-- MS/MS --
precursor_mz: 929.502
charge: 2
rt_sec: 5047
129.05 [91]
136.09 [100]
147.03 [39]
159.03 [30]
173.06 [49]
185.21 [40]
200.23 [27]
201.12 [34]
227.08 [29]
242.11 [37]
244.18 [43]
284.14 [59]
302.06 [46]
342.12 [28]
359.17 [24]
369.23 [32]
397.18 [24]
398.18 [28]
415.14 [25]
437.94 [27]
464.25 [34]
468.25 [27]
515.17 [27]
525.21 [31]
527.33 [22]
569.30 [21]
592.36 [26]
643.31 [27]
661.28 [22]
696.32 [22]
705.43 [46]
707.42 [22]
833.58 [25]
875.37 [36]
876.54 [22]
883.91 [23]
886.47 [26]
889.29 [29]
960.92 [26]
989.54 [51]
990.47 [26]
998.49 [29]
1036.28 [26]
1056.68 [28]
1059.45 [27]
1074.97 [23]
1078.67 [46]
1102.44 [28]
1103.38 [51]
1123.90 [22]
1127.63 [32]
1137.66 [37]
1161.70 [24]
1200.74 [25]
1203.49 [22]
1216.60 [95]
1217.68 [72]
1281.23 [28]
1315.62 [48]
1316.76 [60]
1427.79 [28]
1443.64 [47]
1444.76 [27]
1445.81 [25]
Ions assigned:
mz,ion
147.03,y1 +K
464.25,y4 +TTD
592.36,y5 +Q
705.43,y6 +L
875.37,y8 +GL
989.54,y9 +N
1102.44,y10 +L
1216.60,y11 +N
1315.62,y12 +V
1443.64,y13 +Q
302.06,b3 +ETA
415.14,b4 +L
129.05,y1-H2O
284.14,b3-H2O
397.18,b4-H2O
525.21,b5-H2O
515.17,a5
876.54,y8 isotope
990.47,y9 isotope
1217.68,y11 isotope
1444.76,y13 isotope
Proposed sequence: ETALQVNLNGLLQTTDK
Est. probability: 99%
Intensity explained: 40%
Backbone bonds with an ion: 11 of 16
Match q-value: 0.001
Measured neutral mass: 1856.989 Da

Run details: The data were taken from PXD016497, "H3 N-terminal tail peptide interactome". The specimen is from Xenopus laevis. Recorded for this sample: material: egg extract; extract: biotinylated H3.3 N-terminal tail peptide pull-down, streptavidin beads. Proteins were digested with trypsin. Acquisition details: instrument Orbitrap Fusion, fragmentation HCD. Expect fragment mass errors of up to 0.5 m/z.